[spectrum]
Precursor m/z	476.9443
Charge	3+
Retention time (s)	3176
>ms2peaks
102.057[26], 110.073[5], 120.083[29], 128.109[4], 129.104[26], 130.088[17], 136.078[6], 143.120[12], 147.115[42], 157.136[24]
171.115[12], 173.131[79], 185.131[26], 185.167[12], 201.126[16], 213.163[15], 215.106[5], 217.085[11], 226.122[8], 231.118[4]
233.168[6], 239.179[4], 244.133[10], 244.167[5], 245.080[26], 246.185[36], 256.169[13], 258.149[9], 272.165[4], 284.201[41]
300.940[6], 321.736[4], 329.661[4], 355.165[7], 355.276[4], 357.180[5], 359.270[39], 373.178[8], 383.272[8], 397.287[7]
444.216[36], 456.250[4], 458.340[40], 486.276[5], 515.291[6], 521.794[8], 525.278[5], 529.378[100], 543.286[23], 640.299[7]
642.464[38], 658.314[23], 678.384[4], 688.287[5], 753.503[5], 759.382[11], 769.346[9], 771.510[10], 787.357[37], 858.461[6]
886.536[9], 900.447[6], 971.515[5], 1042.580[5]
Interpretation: DKEAVDELAVLVK (prob. 99%)
Theoretical neutral mass: 1427.7872 Da
Species: Brochothrix thermosphacta
Neutral mass: 1427.811 Da
Stretches of unproven order: D1-K2
Annotation:
y1 147.115
y2 246.185
y3 359.270
y4 458.340
y5 529.378
y6 642.464
y6(2+) 321.736
y7 771.510
y8 886.536
b2 244.133
b3 373.178
b4 444.216
b5 543.286
b6 658.314
b6(2+) 329.661
b7 787.357
b8 900.447
y1-H2O 129.104
y1-NH3 130.088
y7-H2O 753.503
b2-H2O 226.122
b3-H2O 355.165
b5-H2O 525.278
b6-H2O 640.299
b7-H2O 769.346
a5 515.291
int. AV-CO 143.120
int. LA-CO 157.136
int. AV 171.115
int. LA 185.131
int. VL-CO 185.167
int. VL 213.163
int. VD 215.106
int. DE-CO 217.085
int. DE 245.080
int. KE 258.149
int. LAV 284.201
int. AVLV 383.272
int. LAVL 397.287
imm(E) 102.057

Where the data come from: Experimental condition: material: bacterial cells; medium: meat simulation medium; time: exponential growth phase. Digest: trypsin. Fragmentation was carried out by HCD, with Q Exactive HF-X as the instrument.